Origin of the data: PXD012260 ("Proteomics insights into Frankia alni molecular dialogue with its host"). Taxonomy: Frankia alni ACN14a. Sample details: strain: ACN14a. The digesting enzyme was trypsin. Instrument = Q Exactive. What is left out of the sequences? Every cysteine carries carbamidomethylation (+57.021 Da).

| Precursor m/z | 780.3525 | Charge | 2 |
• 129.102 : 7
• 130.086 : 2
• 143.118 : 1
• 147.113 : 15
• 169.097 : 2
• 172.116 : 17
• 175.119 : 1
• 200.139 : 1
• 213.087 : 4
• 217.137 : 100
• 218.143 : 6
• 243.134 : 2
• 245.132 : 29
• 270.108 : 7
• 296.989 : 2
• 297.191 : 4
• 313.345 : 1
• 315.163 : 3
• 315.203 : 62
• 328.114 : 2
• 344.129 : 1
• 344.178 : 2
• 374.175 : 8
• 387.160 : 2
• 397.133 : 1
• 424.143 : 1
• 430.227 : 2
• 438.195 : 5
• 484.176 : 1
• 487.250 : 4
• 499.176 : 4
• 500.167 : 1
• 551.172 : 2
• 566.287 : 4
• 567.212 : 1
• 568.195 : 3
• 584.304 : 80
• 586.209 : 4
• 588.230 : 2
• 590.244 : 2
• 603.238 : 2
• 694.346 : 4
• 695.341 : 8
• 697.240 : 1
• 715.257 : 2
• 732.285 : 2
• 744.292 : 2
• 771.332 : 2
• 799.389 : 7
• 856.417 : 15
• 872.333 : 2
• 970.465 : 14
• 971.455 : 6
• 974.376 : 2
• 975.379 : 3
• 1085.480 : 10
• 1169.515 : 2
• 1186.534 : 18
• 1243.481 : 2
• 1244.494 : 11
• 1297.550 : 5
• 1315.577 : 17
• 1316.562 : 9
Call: MIETDNGSQPGDPAK (confidence 99%)
Modifications: none | Chemical formula: C63H102N18O26S | Theoretical neutral mass: 1558.6933 Da | Error: -1.9 ppm | Share of listed intensity explained: 80% | Bond coverage: 11 of 14 | Source protein: Short-chain oxidoreductase (FRAAL4427, Q0RHF9) | Organism: Frankia alni | Observed mass: 1558.690 Da | Residues the ladder does not order: M1-I2, S8-Q9, P13-A14
Explained peaks: 217.137: a2, 584.304: y6, 315.203: y3, 245.132: b2, 1186.534: y12, 1315.577: y13, 147.113: y1, 856.417: y9, 970.465: y10, 1085.480: y11, 374.175: b3, 695.341: y7-NH3, 270.108: internal PGD, 799.389: y8, 129.102: y1-H2O, 438.195: internal PGDPA, 213.087: internal DP, 487.250: y5, 694.346: y7-H2O, 297.191: y3-H2O, 243.134: internal IE, 430.227: y4, 590.244: b5, 130.086: y1-NH3, 387.160: internal NGSQ, 1169.515: y12-NH3, 169.097: internal PA, 744.292: b7-NH3, 200.139: y2-H2O